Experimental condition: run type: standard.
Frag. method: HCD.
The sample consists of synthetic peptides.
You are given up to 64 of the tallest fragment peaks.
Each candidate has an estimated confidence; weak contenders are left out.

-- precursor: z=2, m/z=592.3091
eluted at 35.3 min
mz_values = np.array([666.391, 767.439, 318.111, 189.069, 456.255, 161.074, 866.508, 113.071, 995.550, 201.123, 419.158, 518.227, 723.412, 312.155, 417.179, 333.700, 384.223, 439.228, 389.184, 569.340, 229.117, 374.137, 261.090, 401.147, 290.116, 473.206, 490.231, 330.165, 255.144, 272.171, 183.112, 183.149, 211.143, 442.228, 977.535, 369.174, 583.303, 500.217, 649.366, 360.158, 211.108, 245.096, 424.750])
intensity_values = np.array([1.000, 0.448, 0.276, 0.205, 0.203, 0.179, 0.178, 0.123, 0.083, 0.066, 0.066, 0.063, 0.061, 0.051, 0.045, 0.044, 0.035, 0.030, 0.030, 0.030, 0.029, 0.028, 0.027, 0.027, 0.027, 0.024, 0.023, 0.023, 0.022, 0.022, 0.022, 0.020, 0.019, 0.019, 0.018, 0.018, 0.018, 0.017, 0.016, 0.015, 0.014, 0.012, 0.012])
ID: GMEVTPLPSPR
Certainty: 99%
Molecular formula: C51H86N14O16S | Mass error: -2.6 ppm | Matched intensity: 90% | Observed mass: 1182.604 Da
Fragment matches: 666.39 = y6, 767.44 = y7, 318.11 = b3, 189.07 = b2, 456.26 = y4, 161.07 = a2, 866.51 = y8, 995.55 = y9, 201.12 = internal-VT, 518.23 = b5, 312.16 = internal-EVT-H2O, 417.18 = b4, 333.70 = y6++, 384.22 = y7++, 439.23 = y4-NH3, 389.18 = a4, 569.34 = y5, 229.12 = internal-EV, 261.09 = internal-ME, 290.12 = a3, 490.23 = a5, 330.17 = internal-EVT, 255.14 = y2-NH3, 272.17 = y2, 183.11 = internal-VT-H2O, 183.15 = internal-PL-CO, 211.14 = internal-PL, 977.54 = y9-H2O, 583.30 = precursor-H2O++, 500.22 = b5-H2O, 649.37 = y6-NH3, 360.16 = internal-MEV, 211.11 = internal-EV-H2O, 424.75 = y8-H2O++